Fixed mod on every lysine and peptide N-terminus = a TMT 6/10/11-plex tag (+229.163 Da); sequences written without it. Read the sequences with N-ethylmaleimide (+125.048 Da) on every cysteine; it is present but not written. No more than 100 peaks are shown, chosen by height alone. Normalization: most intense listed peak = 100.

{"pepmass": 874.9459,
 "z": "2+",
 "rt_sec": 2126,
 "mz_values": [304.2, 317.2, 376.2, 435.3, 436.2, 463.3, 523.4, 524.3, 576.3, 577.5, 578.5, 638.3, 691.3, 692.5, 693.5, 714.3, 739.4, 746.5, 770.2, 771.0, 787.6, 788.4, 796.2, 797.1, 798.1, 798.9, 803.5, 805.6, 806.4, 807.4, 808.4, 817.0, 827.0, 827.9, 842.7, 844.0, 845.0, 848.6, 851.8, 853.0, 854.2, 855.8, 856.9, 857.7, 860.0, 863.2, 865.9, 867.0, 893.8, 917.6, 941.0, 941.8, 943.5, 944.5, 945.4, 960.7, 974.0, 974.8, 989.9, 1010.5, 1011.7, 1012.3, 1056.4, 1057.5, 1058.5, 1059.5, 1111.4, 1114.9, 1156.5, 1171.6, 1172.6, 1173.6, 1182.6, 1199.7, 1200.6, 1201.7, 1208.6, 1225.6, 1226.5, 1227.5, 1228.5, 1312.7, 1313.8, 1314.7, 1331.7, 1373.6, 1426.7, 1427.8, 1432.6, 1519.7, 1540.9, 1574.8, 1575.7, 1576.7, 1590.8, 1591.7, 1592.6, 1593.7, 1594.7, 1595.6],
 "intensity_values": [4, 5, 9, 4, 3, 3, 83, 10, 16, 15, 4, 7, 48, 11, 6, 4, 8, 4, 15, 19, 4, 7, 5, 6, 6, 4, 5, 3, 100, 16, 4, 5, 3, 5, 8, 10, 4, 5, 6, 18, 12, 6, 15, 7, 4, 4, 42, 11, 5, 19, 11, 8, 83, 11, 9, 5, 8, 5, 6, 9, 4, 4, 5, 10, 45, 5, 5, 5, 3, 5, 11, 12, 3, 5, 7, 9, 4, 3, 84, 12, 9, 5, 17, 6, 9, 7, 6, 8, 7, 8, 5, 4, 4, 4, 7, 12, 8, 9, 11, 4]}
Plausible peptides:
1) STGTDDGFTDFK [99%]
PTMs: only the fixed ones | Elemental formula: C71[13C]8H119N15[15N]2O27 | Monoisotopic mass: 1747.8670 Da | Matched intensity: 56% | Backbone bonds with an ion: 9 of 11 | Species: Mus musculus
Fragment ions: 806.4 b6 | 1226.5 b10 | 523.4 y2 | 943.5 y6 | 691.3 b5 | 1058.5 y7 | 865.9 parent-18^2 | 576.3 b4 | 807.4 b6+i | 1227.5 b10+i | 1173.6 y8 | 692.5 b5+i | 944.5 y6+i | 524.3 y2+i | 376.2 y1 | 1331.7 y10 | 1010.5 b8 | 739.4 y4 | 638.3 y3 | 1432.6 y11 | 788.4 b6-18 | 1373.6 b11 | 317.2 b1 | 1111.4 b9 | 1059.5 y7+i | 1208.6 b10-18 | 1156.5 y8-17

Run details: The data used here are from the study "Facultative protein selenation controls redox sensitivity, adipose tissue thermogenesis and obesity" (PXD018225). Species sampled: Mus musculus. Digestion enzyme: trypsin. For these measurements the instrument was LTQ Orbitrap Velos and fragmentation was done by CID. Fragment tolerance: 0.5 m/z.